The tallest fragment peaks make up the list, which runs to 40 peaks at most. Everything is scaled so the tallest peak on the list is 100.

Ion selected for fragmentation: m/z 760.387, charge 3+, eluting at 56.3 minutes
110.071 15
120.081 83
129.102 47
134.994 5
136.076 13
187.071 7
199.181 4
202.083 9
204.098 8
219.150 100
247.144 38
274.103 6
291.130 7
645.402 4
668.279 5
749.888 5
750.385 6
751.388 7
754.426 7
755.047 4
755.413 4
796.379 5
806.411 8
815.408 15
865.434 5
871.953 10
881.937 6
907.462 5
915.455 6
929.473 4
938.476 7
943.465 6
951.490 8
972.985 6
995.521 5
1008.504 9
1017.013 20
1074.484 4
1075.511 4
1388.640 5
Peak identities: {"110.071": "immonium H", "120.081": "immonium F", "136.076": "immonium Y", "187.071": "y2-NH3", "202.083": "internal NS", "204.098": "y2", "219.150": "a2", "247.144": "b2", "274.103": "y3-NH3", "291.130": "y3", "881.937": "b15^2+", "929.473": "b16-H2O^2+", "938.476": "b16^2+", "951.490": "y17^2+", "1008.504": "y18-NH3^2+", "1017.013": "y18^2+"}
Possible identities:
#1 FVMGVNHEKYDNSLKIISNA (probable)
Modified residues: none; Cleavages seen: 6 of 19; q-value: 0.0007; Measured neutral mass: 2278.139 Da; Stretches of unproven order: F1-V2, G4-K15, N19-A20

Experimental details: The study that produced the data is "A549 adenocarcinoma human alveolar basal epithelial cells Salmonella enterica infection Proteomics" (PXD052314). The study's record names Escherichia coli and Homo sapiens. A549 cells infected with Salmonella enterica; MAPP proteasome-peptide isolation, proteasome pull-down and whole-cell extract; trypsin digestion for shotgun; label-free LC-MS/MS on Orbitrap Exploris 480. The workflow contained no protease digestion step. Note that the data were acquired on Orbitrap Exploris 480 with HCD fragmentation.